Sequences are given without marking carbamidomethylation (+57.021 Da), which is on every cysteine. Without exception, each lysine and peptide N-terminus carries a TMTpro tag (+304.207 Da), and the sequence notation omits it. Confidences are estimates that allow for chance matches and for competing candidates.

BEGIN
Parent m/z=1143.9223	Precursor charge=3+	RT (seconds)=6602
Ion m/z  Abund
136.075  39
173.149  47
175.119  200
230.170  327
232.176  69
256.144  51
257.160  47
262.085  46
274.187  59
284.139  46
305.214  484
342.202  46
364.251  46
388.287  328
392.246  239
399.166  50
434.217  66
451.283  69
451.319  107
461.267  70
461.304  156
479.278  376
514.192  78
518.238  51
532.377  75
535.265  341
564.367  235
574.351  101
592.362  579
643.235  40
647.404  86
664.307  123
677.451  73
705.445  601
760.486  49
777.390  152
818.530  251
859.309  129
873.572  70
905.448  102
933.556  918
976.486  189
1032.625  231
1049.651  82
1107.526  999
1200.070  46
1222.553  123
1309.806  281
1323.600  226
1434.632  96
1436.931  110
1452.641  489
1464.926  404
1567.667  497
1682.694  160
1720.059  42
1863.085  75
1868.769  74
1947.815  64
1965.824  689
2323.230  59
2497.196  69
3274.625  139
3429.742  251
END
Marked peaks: 175.119 -> y1 +R | 274.187 -> y2 +V | 434.217 -> y3 +C | 535.265 -> y4 +T | 664.307 -> y5 +E | 777.390 -> y6 +L | 905.448 -> y7 +Q | 976.486 -> y8 +A | 1107.526 -> y9 +M | 1222.553 -> y10 +D | 1323.600 -> y11 +T | 1452.641 -> y12 +E | 1567.667 -> y13 +D | 1682.694 -> y14 +D | 1868.769 -> y15 +W | 1965.824 -> y16 +P | 2497.196 -> y18 +VK | 392.246 -> b1 +S | 479.278 -> b2 +S | 592.362 -> b3 +I | 705.445 -> b4 +L | 818.530 -> b5 +L | 933.556 -> b6 +D | 1032.625 -> b7 +V | 1464.926 -> b8 +K | 1863.085 -> b11 +PWD | 2323.230 -> b15 | 257.160 -> y2-NH3 | 518.238 -> y4-NH3 | 1434.632 -> y12-H2O | 1947.815 -> y16-H2O | 461.267 -> b2-H2O | 574.351 -> b3-H2O | 364.251 -> a1 | 451.283 -> a2 | 564.367 -> a3 | 677.451 -> a4 | 1436.931 -> a8 | 3429.742 -> precursor | 256.144 -> int(PW-CO) | 262.085 -> int(TC) | 284.139 -> int(PW) | 342.202 -> int(LLD) | 399.166 -> int(PWD) | 514.192 -> int(PWDD) | 532.377 -> int(VK) | 643.235 -> int(PWDDE) | 647.404 -> int(DVK) | 760.486 -> int(LDVK) | 305.214 -> cleaved tag
Suggested sequence: SSILLDVKPWDDETDMAQLETCVR (confidence 0.99)
Elemental formula: C136[13C]14H243N33[15N]4O49S2; Calculated mass: 3428.7453 Da; Precursor mass error: -0.1 ppm; Share of listed intensity explained: 85%; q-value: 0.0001

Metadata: The biological material was derived from Mus musculus. Recorded for this sample: material: chondrocytes; extract: total protein (unenriched); fraction: 04. Proteins were digested with trypsin. For these measurements the instrument was Orbitrap Fusion Lumos.